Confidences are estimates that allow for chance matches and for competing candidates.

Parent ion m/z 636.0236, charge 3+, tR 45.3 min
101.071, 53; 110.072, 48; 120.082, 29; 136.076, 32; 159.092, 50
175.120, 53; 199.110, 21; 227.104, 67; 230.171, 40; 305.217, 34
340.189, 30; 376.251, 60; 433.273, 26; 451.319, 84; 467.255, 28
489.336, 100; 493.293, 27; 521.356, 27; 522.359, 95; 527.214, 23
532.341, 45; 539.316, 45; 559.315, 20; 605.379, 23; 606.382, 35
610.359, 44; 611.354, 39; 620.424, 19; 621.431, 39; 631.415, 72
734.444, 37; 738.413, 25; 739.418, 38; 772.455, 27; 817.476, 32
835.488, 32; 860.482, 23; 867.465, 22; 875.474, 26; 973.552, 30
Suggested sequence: (+304.21)-DRELDIAMIEQLR [0.70]
What each peak is: Q immonium (101.071); y1 (175.120); tag ion (305.217); b5^2 (467.255); b7^2 (559.315); y8 (973.552)
Probably mixed in: (+304.21)-STLQTLPEIVAK(+304.21), charge 3, m/z 636.73; its peaks: y1 (451.319); y2 (522.359); b3 (606.382); y3 (621.431); b4 (734.444); b5 (835.488)

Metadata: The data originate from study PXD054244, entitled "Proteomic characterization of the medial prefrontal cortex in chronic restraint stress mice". The sample was sourced from Mus musculus. The sample: material: medial prefrontal cortex. Protease for the digest: trypsin. The measurements were made on Orbitrap Fusion Lumos.